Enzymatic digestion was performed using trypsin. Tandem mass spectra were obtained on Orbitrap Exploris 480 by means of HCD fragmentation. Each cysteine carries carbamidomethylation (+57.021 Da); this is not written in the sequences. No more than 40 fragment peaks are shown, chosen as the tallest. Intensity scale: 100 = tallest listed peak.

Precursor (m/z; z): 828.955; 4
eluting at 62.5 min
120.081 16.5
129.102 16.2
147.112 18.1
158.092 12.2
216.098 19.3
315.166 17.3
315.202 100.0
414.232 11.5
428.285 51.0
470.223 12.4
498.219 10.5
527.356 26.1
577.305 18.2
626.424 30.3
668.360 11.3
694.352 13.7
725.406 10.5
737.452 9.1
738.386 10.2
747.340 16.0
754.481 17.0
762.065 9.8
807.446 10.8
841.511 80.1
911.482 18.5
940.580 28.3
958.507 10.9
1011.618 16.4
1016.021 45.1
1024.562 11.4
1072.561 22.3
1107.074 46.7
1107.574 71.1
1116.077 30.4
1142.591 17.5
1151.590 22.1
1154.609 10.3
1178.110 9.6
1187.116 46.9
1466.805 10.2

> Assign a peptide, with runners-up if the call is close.
#1 EDGTLKPVAIELSLPHSAGDLSAAVSQVVLPAK - 99%

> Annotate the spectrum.
129.102	y1-H2O
147.112	y1
216.098	SQ internal
315.166	VSQ internal
315.202	y3
414.232	VSQV internal
428.285	y4
498.219	b5-H2O
527.356	y5
577.305	b11^2
626.424	y6
668.360	b13-H2O^2
737.452	y7-NH3
754.481	y7
841.511	y8
911.482	b9
940.580	y9
958.507	b19^2
1011.618	y10
1016.021	b20^2
1024.562	b10
1072.561	b21^2
1107.074	b22-H2O^2
1107.574	b22-NH3^2
1116.077	b22^2
1142.591	b23-H2O^2
1151.590	b23^2
1178.110	b24-H2O^2
1187.116	b24^2
1466.805	b14

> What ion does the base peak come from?
The signal at m/z 315.202 corresponds to y3, namely the last 3 residues (PAK), charge 1+.

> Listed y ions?
y1, y3, y4, y5, y6, y7, y8, y9 and y10.

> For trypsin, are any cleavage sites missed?
The peptide contains none.

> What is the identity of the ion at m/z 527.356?
The signal at m/z 527.356 is annotated y5: the last 5 residues (VLPAK), charge 1+.